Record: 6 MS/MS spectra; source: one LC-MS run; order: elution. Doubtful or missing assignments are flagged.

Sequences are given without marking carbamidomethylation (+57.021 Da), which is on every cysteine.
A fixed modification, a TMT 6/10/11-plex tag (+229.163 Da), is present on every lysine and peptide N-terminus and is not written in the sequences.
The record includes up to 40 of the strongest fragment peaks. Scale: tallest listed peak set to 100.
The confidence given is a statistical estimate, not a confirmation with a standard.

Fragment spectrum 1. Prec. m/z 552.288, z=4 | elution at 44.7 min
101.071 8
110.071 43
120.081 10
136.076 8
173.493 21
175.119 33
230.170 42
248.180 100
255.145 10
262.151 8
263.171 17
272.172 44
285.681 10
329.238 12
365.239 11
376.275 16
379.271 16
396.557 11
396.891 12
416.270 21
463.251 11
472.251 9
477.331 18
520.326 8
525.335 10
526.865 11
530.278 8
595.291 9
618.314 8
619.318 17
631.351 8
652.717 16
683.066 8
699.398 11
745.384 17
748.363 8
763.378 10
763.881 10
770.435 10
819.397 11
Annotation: no ion series assigned
Top candidate: unassigned

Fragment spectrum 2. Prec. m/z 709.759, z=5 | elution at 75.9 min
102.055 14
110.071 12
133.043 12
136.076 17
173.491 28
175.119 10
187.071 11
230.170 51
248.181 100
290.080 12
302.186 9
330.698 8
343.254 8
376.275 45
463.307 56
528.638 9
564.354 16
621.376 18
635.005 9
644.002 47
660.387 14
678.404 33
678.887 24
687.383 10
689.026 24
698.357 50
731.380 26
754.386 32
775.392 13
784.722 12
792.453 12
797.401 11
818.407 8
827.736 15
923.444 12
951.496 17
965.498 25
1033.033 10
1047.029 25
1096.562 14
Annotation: no ion series assigned
Top candidate: none found

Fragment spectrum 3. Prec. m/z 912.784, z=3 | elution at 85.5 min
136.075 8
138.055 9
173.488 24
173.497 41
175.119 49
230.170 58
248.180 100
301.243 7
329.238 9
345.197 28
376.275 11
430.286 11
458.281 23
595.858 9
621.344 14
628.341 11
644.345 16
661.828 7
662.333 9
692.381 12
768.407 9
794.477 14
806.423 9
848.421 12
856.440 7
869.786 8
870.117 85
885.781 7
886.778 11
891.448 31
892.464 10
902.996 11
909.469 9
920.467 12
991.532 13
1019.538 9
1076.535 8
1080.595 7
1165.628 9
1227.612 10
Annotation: no ion series assigned
Top candidate: not identified

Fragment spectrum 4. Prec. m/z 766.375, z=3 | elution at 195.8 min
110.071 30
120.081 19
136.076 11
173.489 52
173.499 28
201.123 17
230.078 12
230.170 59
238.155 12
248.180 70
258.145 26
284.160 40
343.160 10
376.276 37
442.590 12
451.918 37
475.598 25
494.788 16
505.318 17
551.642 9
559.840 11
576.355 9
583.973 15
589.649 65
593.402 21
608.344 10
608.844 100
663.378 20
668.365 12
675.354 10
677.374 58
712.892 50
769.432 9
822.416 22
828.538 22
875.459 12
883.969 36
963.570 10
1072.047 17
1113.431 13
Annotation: no ion series assigned
Top candidate: no reliable match

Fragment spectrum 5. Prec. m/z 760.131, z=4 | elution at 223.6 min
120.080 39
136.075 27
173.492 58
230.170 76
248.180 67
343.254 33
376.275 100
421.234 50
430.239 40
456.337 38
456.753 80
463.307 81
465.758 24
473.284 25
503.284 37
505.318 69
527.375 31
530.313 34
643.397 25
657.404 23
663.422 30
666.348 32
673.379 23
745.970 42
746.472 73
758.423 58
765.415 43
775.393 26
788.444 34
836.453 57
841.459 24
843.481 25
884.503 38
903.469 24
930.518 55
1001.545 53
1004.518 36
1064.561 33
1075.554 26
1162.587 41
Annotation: no ion series assigned
Top candidate: unidentified
Part of the spectrum fits: AAASLDTAALSATDMALALNR, 3+, precursor 759.41. Ions: 473.284 is y4, 530.313 is b4, 643.397 is b5, 657.404 is y6, 758.423 is b6, 788.444 is y7, 903.469 is y8, 1001.545 is b9, 1004.518 is y9, 1075.554 is y10, 1162.587 is y11

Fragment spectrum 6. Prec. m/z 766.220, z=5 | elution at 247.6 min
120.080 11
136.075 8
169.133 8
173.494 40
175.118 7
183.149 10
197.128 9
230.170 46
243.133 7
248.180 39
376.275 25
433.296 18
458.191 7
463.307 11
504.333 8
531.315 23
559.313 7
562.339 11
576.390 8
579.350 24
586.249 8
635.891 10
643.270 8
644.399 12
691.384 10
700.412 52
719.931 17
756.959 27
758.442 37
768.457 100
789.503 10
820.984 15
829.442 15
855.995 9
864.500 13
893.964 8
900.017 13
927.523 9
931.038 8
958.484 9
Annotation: no ion series assigned
Top candidate: no peptide assigned

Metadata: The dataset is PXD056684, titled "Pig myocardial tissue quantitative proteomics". Origin (species): Sus scrofa domesticus. Sample details: strain: Large White; material: myocardial tissue. Digestion of the proteins employed trypsin. Instrument used: Orbitrap Fusion. Fragmentation used: HCD.